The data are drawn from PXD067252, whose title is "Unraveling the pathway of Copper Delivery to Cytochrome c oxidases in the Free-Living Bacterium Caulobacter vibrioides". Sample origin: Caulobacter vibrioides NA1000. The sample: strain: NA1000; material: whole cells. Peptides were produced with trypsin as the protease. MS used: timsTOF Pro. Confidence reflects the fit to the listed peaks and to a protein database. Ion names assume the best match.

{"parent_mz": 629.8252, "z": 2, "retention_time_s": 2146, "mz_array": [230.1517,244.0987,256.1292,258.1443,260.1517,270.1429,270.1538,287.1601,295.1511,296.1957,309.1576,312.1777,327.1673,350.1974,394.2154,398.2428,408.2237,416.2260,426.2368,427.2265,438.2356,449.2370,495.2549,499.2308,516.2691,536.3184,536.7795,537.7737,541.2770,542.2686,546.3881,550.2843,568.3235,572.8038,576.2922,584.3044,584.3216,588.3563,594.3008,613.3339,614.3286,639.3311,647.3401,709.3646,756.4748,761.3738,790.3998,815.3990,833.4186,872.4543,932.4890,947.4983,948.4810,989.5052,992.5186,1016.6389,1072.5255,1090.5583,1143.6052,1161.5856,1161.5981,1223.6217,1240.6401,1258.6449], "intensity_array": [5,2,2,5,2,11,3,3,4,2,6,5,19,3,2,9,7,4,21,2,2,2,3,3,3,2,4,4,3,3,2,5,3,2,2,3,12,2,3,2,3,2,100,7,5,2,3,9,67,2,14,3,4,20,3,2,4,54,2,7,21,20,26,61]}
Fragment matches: int TGV at 258.14, b3 at 270.14, y2-17 at 295.15, b4-18 at 309.16, y2 at 312.18, b4 at 327.17, a5 at 398.24, b5-18 at 408.22, b5 at 426.24, y3 at 449.24, y8^2 at 495.25, y9-18^2 at 536.78, y4 at 550.28, b6-18 at 594.30, y5 at 647.34, b7 at 709.36, y6-18 at 815.40, y6 at 833.42, y7 at 932.49, y8 at 989.51, y9-18 at 1072.53, y9 at 1090.56, y10 at 1161.59, p at 1258.64
ID: PATGVWPTHHR [almost certain]
Mods: none
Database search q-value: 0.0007
Order taken from the database: H10-R11